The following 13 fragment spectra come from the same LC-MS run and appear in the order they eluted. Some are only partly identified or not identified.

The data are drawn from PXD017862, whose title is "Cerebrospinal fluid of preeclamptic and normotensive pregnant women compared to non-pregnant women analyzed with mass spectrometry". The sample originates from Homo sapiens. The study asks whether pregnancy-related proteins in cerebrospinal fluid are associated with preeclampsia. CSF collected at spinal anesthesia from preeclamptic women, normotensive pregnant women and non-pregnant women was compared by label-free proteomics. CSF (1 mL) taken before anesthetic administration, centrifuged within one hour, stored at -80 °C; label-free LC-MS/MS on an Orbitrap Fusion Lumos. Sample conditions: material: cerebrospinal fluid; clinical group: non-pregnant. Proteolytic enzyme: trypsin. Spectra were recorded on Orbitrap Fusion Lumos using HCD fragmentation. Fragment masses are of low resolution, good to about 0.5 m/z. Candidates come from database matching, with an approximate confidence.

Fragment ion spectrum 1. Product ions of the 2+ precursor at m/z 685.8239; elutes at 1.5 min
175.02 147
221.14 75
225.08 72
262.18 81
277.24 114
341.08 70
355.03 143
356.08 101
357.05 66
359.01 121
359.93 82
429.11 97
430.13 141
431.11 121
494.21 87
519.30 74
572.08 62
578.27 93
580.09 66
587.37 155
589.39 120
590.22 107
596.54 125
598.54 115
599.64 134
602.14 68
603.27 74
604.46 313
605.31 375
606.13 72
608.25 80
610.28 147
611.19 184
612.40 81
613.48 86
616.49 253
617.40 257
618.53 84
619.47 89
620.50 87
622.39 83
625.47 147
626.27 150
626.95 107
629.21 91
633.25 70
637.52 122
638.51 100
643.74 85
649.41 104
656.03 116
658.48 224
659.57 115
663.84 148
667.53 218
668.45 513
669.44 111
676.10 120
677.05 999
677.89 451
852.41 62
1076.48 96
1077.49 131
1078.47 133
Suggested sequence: HRAETQEQQ[Deamidated]SR
Reliability: 0.60
Could also be: HRAETQEQ[Deamidated]QSR, 0.35
The fragments leave the site open.
Explained peaks under the best match: 175.02 -> y1 | 262.18 -> y2 | 277.24 -> b2-NH3 | 494.21 -> b4 | 519.30 -> y4 | 578.27 -> b5-NH3 | 617.40 -> y10 2+ | 677.05 -> prec-H2O 2+ | 852.41 -> b7 | 1077.49 -> y9

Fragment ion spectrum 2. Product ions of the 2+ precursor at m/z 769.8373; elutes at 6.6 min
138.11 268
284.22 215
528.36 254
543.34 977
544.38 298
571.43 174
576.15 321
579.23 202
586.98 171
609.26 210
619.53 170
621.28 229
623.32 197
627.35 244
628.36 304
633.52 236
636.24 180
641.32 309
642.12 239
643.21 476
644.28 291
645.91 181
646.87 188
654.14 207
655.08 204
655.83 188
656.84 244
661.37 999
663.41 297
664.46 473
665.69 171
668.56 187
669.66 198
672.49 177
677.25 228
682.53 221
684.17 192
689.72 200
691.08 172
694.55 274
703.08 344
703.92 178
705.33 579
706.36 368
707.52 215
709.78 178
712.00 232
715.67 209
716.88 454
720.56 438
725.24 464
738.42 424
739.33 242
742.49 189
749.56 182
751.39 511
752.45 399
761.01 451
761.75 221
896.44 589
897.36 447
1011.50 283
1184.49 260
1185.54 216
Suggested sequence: VTSCHDPGDVEHSR
Reliability: 0.99
Could also be: none close
Explained peaks: 528.36 -> y4 or b5 | 609.26 -> y5-H2O | 627.35 -> y5 | 643.21 -> b6 | 720.56 -> y13 2+ | 742.49 -> y6 | 761.01 -> prec-H2O 2+ | 896.44 -> y8 | 1011.50 -> y9 or b10

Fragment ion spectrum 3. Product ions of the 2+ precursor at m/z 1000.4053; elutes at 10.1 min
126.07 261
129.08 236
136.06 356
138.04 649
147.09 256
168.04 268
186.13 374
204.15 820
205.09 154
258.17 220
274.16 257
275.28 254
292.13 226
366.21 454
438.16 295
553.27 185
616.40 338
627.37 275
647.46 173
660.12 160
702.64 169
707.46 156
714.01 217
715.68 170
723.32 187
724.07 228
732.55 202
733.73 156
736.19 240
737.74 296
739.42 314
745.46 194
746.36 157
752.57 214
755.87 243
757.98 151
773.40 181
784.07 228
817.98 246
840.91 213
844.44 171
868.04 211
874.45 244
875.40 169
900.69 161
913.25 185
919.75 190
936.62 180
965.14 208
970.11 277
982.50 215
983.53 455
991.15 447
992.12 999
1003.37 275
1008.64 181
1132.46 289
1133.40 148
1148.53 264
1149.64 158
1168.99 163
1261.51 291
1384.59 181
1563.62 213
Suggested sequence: SQREDEEEEEGEN[Deamidated]YQK
Reliability: 0.80
Could also be: SQREDEEEEEGENYQ[Deamidated]K, 0.15
The fragments leave the site open.
Explained peaks under the best match: 129.08 -> y1-H2O | 136.06 -> immonium Y | 147.09 -> y1 | 258.17 -> y2-NH3 | 438.16 -> y3 | 553.27 -> y4 | 616.40 -> b5 | 739.42 -> y6 | 745.46 -> b6 | 874.45 -> b7 | 875.40 -> b7 isotope | 991.15 -> prec-H2O 2+ | 1003.37 -> b8 | 1132.46 -> b9 | 1133.40 -> b9 isotope | 1261.51 -> b10 | 1384.59 -> y11

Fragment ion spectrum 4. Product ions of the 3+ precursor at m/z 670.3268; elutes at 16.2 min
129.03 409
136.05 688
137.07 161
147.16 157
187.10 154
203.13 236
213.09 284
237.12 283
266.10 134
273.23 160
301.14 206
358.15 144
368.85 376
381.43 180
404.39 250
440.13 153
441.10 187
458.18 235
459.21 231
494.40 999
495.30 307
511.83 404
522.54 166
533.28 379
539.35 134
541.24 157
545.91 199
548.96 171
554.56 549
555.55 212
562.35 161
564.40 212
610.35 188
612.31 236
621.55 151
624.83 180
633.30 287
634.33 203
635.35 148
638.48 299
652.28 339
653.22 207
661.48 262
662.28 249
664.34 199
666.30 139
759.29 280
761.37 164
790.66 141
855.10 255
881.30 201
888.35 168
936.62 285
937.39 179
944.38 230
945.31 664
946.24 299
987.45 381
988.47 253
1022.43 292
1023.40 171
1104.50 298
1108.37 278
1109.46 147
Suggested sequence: HYQ[Deamidated]HVAAVDPEKAQQMR
Reliability: 0.95
Could also be: none close
Explained peaks: 136.05 -> immonium Y | 301.14 -> b2 | 381.43 -> y6 2+ | 494.40 -> y8 2+ | 511.83 -> b9 2+ | 562.35 -> y4 | 624.83 -> b11 2+ or y16 3+ | 633.30 -> y5 | 666.30 -> b5 | 761.37 -> y6 | 790.66 -> y14 2+ | 855.10 -> y15 2+ | 936.62 -> y16 2+ | 987.45 -> y8 | 988.47 -> y8 isotope | 1022.43 -> b9 | 1023.40 -> b9 isotope

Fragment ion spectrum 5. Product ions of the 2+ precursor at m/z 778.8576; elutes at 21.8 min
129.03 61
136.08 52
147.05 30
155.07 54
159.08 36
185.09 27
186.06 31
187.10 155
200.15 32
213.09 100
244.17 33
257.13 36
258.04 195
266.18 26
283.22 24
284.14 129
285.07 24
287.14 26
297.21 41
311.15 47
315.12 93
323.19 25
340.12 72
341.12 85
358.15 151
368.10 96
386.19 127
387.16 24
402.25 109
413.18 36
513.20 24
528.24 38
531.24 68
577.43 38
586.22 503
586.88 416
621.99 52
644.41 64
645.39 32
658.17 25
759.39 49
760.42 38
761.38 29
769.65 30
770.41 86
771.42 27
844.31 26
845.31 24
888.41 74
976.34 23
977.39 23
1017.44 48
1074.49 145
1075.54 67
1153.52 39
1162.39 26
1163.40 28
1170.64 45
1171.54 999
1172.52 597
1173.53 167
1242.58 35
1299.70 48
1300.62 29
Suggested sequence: GEAGAPGEEDIQ[Deamidated]GPTK
Reliability: 0.98
Could also be: none close
Explained peaks: 129.03 -> y1-H2O | 147.05 -> y1 | 159.08 -> a2 | 187.10 -> b2 | 258.04 -> b3 | 287.14 -> a4 | 297.21 -> b4-H2O | 315.12 -> b4 | 358.15 -> a5 | 368.10 -> b5-H2O | 386.19 -> b5 | 387.16 -> b5 isotope | 402.25 -> y4 | 513.20 -> y5-H2O | 531.24 -> y5 | 586.22 -> y11 2+ | 644.41 -> y6 | 645.39 -> y6 isotope | 759.39 -> y7 | 888.41 -> y8 | 1017.44 -> y9 | 1074.49 -> y10 | 1075.54 -> y10 isotope | 1153.52 -> y11-H2O | 1171.54 -> y11 | 1172.52 -> y11 isotope | 1242.58 -> y12 | 1299.70 -> y13 | 1300.62 -> y13 isotope

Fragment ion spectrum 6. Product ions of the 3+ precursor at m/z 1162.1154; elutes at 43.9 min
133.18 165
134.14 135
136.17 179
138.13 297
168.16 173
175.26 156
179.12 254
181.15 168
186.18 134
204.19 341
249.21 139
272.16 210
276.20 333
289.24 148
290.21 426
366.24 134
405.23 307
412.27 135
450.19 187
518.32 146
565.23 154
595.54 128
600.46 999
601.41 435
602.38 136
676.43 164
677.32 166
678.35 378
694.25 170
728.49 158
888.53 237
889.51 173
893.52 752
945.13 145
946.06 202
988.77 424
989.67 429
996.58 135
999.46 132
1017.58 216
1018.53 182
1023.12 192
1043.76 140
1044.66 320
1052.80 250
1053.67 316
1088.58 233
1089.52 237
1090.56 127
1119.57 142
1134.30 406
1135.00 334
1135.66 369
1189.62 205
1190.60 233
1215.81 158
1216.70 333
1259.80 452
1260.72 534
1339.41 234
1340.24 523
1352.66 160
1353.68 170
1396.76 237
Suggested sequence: C[Carbamidomethyl]Q[Deamidated]C[Carbamidomethyl]DELC[Carbamidomethyl]SYYQ[Deamidated]SC[Carbamidomethyl]C[Carbamidomethyl]TDYTAEC[Carbamidomethyl]KPQVTR
Reliability: 0.45
Could also be: C[Carbamidomethyl]Q[Deamidated]C[Carbamidomethyl]DELC[Carbamidomethyl]SYYQSC[Carbamidomethyl]C[Carbamidomethyl]TDYTAEC[Carbamidomethyl]KPQ[Deamidated]VTR, 0.30; C[Carbamidomethyl]Q[Deamidated]C[Carbamidomethyl]DELC[Carbamidomethyl]SYYQSC[Carbamidomethyl]C[Carbamidomethyl]TDYTAEC[Carbamidomethyl]KPQVTR via the M+1 peak, 0.25
Explained peaks under the best match: 133.18 -> a1 | 136.17 -> immonium Y | 175.26 -> y1 | 272.16 -> b2-H2O | 276.20 -> y2 | 290.21 -> b2 | 450.19 -> b3 | 565.23 -> b4 | 595.54 -> y10 2+ | 600.46 -> y5 | 601.41 -> y5 isotope | 677.32 -> b5-NH3 or y11 2+ | 694.25 -> b5 | 728.49 -> y6 | 888.53 -> y7 | 889.51 -> y7 isotope | 893.52 -> y21 3+ | 945.13 -> y15 2+ | 988.77 -> y16 2+ | 1017.58 -> y8 | 1088.58 -> y9 | 1134.30 -> y18 2+ | 1189.62 -> y10 | 1259.80 -> y20 2+ | 1339.41 -> y21 2+ | 1352.66 -> y11 | 1353.68 -> y11 isotope

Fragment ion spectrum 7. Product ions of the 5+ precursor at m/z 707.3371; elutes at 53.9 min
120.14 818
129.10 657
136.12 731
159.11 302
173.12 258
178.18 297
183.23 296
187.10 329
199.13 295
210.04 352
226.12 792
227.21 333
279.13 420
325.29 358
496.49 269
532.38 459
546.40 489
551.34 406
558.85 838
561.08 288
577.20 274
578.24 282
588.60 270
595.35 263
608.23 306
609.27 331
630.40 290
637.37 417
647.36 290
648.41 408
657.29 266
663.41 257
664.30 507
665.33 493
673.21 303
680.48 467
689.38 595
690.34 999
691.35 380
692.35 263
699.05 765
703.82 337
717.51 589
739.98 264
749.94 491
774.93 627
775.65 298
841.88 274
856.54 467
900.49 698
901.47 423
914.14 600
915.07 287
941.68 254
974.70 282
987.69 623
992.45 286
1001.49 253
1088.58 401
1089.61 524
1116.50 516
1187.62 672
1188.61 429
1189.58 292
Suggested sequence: YASERN[Deamidated]GVNVISGPIFDYDYDGLHDTEDKIK via the M+1 peak
Reliability: 0.50
Could also be: YASERNGVN[Deamidated]VISGPIFDYDYDGLHDTEDKIK via the M+1 peak, 0.05
Explained peaks under the best match: 120.14 -> immonium F | 129.10 -> y1-H2O | 136.12 -> immonium Y | 546.40 -> b10 2+ | 578.24 -> y10 2+ | 703.82 -> prec-H2O 5+ | 717.51 -> y12 2+ | 856.54 -> y14 2+ | 914.14 -> y15 2+ | 987.69 -> y16 2+ | 992.45 -> b9 or b18 2+

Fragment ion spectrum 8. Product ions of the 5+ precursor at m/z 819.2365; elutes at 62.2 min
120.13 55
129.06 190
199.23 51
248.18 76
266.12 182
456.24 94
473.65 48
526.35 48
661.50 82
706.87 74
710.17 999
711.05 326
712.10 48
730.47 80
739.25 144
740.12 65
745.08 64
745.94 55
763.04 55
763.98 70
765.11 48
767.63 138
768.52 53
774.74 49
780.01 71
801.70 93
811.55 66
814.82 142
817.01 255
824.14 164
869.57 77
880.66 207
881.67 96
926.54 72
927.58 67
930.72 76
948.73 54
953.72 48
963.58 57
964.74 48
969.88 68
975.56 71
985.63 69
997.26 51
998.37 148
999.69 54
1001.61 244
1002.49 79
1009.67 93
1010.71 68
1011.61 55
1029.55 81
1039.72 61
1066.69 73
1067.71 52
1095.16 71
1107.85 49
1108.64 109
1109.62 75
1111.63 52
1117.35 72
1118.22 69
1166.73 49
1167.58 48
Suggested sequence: HKPWLEPTYHGIVTENDNTVLLDPPLIALDKDAPLR via the M+1 peak
Reliability: 0.50
Could also be: HKPWLEPTYHGIVTEN[Deamidated]DNTVLLDPPLIALDKDAPLR, 0.25; HKPWLEPTYHGIVTENDN[Deamidated]TVLLDPPLIALDKDAPLR, 0.10
Explained peaks under the best match: 248.18 -> b2-H2O | 266.12 -> b2 | 456.24 -> y4 | 661.50 -> y12 2+ | 710.17 -> y13 2+ | 767.63 -> y14 2+ | 780.01 -> b13 2+ | 824.14 -> y15 2+ | 880.66 -> y16 2+ | 998.37 -> y9 | 1009.67 -> b17 2+ | 1066.69 -> b18 2+ | 1111.63 -> y10 | 1166.73 -> b20 2+

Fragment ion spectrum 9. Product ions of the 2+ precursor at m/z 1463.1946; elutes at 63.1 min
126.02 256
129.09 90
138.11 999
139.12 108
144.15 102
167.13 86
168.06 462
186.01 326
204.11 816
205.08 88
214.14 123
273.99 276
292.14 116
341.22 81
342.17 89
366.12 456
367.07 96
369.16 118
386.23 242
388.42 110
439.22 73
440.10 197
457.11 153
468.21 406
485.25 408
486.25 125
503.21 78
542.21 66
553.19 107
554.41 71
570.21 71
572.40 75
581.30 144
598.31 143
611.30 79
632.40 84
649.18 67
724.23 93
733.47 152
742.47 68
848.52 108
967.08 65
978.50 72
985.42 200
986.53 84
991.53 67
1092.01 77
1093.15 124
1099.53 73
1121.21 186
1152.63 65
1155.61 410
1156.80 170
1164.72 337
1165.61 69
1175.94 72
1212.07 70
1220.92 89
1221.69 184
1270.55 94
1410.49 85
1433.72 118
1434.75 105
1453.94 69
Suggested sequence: N[Deamidated]GVNVISGPIFDYDYDGLHDTEDKIK
Reliability: 0.80
Could also be: NGVN[Deamidated]VISGPIFDYDYDGLHDTEDKIK, 0.10
The fragments leave the site open.
Explained peaks under the best match: 129.09 -> y1-H2O | 369.16 -> b4-NH3 | 386.23 -> b4 | 388.42 -> y3 | 468.21 -> b5-NH3 | 485.25 -> b5 | 486.25 -> b5 isotope | 503.21 -> y4 | 570.21 -> a6 | 581.30 -> b6-NH3 | 598.31 -> b6 | 632.40 -> y5 | 733.47 -> y6 | 742.47 -> b8 | 848.52 -> y7 | 978.50 -> y16-H2O 2+ | 985.42 -> y8 | 986.53 -> y8 isotope | 1099.53 -> b11 | 1121.21 -> y19 2+ | 1155.61 -> y10 | 1156.80 -> y10 isotope | 1164.72 -> y20 2+ | 1270.55 -> y11 | 1433.72 -> y12 | 1434.75 -> y12 isotope

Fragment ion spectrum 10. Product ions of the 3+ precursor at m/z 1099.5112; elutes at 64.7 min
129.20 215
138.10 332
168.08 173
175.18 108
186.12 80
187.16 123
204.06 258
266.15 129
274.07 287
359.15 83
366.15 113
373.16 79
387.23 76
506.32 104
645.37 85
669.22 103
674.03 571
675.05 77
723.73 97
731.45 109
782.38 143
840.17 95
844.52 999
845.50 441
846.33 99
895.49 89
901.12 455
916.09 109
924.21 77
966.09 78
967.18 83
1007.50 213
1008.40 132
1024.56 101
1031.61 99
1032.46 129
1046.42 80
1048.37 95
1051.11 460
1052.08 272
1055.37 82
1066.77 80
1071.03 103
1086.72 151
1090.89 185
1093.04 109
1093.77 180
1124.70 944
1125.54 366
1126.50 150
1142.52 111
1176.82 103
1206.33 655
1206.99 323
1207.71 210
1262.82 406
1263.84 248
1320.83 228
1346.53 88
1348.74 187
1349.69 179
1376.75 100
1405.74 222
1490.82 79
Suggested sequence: VSQ[Deamidated]GLNGDLYFSNVLPEDTREDYIC[Carbamidomethyl]YAR via the M+1 peak
Reliability: 0.70
Could also be: VSQ[Deamidated]GLN[Deamidated]GDLYFSNVLPEDTREDYIC[Carbamidomethyl]YAR, 0.15
Explained peaks under the best match: 175.18 -> y1 | 187.16 -> b2 | 373.16 -> b4 | 674.03 -> y10 2+ | 731.45 -> y11 2+ | 844.52 -> b16-H2O 2+ or y13 2+ | 901.12 -> y14 2+ | 1007.50 -> y16 2+ | 1048.37 -> b10 | 1051.11 -> y17 2+ | 1124.70 -> y18 2+ | 1206.33 -> y19 2+ | 1262.82 -> y20 2+ | 1346.53 -> y10 | 1348.74 -> y22 2+ | 1405.74 -> y23 2+ | 1490.82 -> y25 2+

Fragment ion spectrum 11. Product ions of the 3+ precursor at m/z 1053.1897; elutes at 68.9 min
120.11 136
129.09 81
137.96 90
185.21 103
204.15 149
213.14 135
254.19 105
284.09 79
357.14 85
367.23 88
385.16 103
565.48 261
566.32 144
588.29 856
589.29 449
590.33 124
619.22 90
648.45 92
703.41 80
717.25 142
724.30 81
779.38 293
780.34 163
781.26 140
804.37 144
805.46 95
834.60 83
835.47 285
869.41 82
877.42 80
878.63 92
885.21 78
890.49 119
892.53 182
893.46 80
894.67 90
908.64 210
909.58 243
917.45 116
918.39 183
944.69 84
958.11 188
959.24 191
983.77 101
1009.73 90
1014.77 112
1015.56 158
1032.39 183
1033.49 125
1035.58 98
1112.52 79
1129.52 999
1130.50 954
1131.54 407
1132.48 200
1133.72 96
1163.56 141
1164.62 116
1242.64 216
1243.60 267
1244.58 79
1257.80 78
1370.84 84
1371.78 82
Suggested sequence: KKEVYMPSSIFQDDFVIPDISEPGTWK via the M+1 peak
Reliability: 0.75
Could also be: KKEVYMPSSIFQ[Deamidated]DDFVIPDISEPGTWK, 0.10
A deamidated peptide is hard to tell from a heavier isotope of the unmodified one.
Explained peaks under the best match: 120.11 -> immonium F | 129.09 -> y1-H2O or b2 2+ | 565.48 -> y10 2+ | 588.29 -> y5 | 648.45 -> b5 | 717.25 -> y6 | 779.38 -> b6 | 780.34 -> b6 isotope | 804.37 -> y7 | 805.46 -> y7 isotope | 908.64 -> b15 2+ or b24 3+ | 917.45 -> y8 | 958.11 -> b16 2+ | 1014.77 -> b17 2+ | 1032.39 -> y9 | 1112.52 -> y10-NH3 | 1129.52 -> y10 | 1163.56 -> b10 | 1164.62 -> b10 isotope | 1242.64 -> y11

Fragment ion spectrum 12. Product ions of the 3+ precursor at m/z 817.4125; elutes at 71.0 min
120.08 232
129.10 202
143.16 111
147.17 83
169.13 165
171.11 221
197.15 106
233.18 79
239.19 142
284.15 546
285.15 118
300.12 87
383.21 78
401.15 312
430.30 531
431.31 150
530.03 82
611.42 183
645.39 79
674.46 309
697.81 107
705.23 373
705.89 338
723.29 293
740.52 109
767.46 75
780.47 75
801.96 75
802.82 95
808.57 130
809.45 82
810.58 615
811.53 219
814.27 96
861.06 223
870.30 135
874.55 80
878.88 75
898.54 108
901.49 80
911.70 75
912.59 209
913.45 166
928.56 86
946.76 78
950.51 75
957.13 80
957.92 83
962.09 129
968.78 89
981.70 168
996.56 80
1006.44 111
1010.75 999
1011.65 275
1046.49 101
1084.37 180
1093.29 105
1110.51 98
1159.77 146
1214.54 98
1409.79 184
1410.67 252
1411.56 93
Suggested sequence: GLLFPVCTPLPVEGELCHDPASR
Reliability: 0.99
Could also be: none close
Explained peaks: 120.08 -> immonium F | 143.16 -> a2 | 171.11 -> b2 | 284.15 -> b3 | 430.30 -> y4 | 674.46 -> y19 3+ | 705.23 -> y13 2+ | 723.29 -> y20 3+ | 767.46 -> y7-H2O | 810.58 -> y15 2+ | 861.06 -> y16 2+ | 898.54 -> y8 | 912.59 -> y17 2+ | 928.56 -> b9 | 962.09 -> y18 2+ | 1010.75 -> y19 2+ | 1084.37 -> y10 or y20 2+ | 1409.79 -> y13

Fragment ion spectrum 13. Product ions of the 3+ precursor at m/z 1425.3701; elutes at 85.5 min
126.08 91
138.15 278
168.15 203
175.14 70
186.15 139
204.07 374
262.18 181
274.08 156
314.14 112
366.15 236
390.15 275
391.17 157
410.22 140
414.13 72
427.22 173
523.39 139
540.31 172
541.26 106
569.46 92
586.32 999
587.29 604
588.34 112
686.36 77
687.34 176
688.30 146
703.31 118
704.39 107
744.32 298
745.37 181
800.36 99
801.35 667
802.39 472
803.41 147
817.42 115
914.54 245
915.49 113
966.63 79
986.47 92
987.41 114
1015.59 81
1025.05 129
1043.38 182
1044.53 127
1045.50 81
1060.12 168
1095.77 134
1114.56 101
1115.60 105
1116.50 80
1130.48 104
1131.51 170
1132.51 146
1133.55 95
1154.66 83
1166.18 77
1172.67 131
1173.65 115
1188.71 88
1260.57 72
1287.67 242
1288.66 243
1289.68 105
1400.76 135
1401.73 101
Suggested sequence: QGQIIYNWQ[Deamidated]GAQSTQDEVAASAILTAQLDEELGGTPVQSR
Reliability: 0.35
Could also be: QGQIIYN[Deamidated]WQGAQSTQDEVAASAILTAQLDEELGGTPVQSR, 0.15; QGQIIYNWQGAQSTQDEVAASAILTAQ[Deamidated]LDEELGGTPVQSR, 0.15; QGQIIYNWQGAQSTQDEVAASAILTAQLDEELGGTPVQ[Deamidated]SR, 0.10
The fragments leave the site open.
Explained peaks under the best match: 168.15 -> b2-H2O | 175.14 -> y1 | 186.15 -> b2 | 262.18 -> y2 | 314.14 -> b3 | 390.15 -> y3 | 410.22 -> b4-NH3 | 427.22 -> b4 | 540.31 -> b5 | 586.32 -> y5 | 686.36 -> b6-NH3 | 687.34 -> y6 | 703.31 -> b6 | 744.32 -> y7 | 745.37 -> y7 isotope | 800.36 -> b7-NH3 or y15 2+ | 801.35 -> y8 | 817.42 -> b7 | 914.54 -> y9 | 915.49 -> y9 isotope | 986.47 -> b8-NH3 | 1043.38 -> y20 2+ or y10 | 1060.12 -> b19 2+ | 1095.77 -> b20 2+ | 1114.56 -> b9-H2O or y22 2+ | 1115.60 -> b9-NH3 | 1116.50 -> b9-NH3 isotope | 1154.66 -> y23-H2O 2+ or y11-H2O | 1172.67 -> y11 | 1173.65 -> y11 isotope | 1260.57 -> b11 | 1287.67 -> y12 or b24 2+ | 1400.76 -> y13 | 1401.73 -> y13 isotope